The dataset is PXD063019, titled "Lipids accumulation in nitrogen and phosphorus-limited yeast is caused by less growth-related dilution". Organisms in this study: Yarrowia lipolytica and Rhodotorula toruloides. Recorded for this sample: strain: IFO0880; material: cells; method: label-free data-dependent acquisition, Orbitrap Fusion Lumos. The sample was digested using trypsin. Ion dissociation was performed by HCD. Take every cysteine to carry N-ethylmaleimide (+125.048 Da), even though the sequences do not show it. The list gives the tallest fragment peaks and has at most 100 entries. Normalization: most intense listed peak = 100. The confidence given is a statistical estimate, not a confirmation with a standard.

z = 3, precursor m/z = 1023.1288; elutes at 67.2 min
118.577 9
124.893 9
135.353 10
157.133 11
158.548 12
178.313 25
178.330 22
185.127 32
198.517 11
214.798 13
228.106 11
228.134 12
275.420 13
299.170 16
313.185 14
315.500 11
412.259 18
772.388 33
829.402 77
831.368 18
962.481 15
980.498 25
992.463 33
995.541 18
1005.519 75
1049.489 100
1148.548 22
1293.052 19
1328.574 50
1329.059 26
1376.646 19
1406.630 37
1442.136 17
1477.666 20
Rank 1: LAAGVAADVGHCN(+0.98)TPSTCVGYGPENDGLK
ID confidence: medium, 80%
Other contenders: none close
Neutral mass: 3066.365 Da
Explained peaks: 157.133 is a2; 185.127 is b2; 228.134 is int(AGV); 299.170 is int(AAGV); 313.185 is b4; 412.259 is b5; 772.388 is y7; 829.402 is y8; 831.368 is y15(2+); 992.463 is y9; 1049.489 is y10; 1148.548 is y11; 1293.052 is y23(2+); 1328.574 is y24(2+); 1406.630 is b14; 1442.136 is y27(2+); 1477.666 is y13